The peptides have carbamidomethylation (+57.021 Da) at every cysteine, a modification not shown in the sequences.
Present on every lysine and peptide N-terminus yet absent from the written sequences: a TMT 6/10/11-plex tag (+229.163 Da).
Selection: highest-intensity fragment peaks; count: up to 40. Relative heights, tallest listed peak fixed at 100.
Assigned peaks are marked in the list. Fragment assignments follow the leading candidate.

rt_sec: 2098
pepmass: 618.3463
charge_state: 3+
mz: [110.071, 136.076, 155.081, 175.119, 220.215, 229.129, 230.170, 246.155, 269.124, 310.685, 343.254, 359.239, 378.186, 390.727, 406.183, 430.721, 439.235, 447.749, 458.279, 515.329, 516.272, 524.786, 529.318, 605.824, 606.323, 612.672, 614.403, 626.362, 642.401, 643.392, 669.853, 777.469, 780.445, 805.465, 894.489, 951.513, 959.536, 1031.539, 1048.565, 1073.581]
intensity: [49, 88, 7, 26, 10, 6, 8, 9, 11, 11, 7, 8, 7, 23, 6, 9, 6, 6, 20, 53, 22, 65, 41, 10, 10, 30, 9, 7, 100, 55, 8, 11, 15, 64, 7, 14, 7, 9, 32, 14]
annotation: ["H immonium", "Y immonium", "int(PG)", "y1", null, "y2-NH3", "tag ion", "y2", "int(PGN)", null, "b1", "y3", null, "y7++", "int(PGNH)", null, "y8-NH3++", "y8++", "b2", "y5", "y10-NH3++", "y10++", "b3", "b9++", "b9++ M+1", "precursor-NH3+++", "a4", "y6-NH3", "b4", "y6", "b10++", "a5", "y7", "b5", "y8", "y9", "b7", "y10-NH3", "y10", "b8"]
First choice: LDALYPGNHQGVIAR
Estimated confidence: very high, 99%
Mods: only the fixed ones | Calculated mass: 1852.0158 Da | Share of listed intensity explained: 96% | Bonds covered: 13 of 14 | Residues the ladder does not order: G11-V12

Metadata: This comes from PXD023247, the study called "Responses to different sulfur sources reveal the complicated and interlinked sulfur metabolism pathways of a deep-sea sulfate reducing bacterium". Derived from Oceanidesulfovibrio marinus. Conditions of this sample: run type: fraction series; strain: CS1; material: cells. Protease: trypsin. These are HCD spectra acquired on Q Exactive Plus.